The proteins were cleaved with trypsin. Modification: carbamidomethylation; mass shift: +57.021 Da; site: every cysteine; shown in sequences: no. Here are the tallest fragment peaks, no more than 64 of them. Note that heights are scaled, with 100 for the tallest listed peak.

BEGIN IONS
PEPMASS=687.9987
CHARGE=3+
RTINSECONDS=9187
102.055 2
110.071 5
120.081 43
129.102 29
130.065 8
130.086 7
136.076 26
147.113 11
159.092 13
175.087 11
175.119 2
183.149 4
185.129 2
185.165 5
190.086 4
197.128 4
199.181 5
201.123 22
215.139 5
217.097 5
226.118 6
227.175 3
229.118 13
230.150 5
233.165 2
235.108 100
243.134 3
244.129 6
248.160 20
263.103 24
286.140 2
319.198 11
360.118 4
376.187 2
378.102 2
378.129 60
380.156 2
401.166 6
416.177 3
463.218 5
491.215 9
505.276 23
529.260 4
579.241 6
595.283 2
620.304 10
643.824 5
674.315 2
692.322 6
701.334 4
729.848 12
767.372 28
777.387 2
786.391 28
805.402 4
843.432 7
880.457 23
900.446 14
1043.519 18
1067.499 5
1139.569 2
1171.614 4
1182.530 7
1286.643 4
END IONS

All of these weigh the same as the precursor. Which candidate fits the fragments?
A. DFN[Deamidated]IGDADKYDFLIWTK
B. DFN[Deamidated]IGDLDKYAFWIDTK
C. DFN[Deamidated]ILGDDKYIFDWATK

Option C. The counts of b and y ions that match are 7 for A, 13 for B and 19 for C.

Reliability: very strong, 99%
Explained peaks:
120.081	immonium F
129.102	y1-18
130.086	y1-17
136.076	immonium Y
147.113	y1
159.092	immonium W
199.181	int. IL-28
201.123	int. N[Deamidated]I-28
227.175	int. IL
229.118	int. N[Deamidated]I
230.150	y2-18
235.108	a2
244.129	int. DK
248.160	y2
263.103	b2
286.140	int. LGD
319.198	y3
360.118	b3-18
376.187	int. FN[Deamidated]I
378.129	b3
401.166	int. LGDD
416.177	int. GDDK
463.218	a4
491.215	b4
505.276	y4
620.304	y5
643.824	y10^2
701.334	y11^2
729.848	y12^2
767.372	y6
777.387	y13-18^2
786.391	y13^2
880.457	y7
900.446	y15^2
1043.519	y8
1171.614	y9
1182.530	b10
1286.643	y10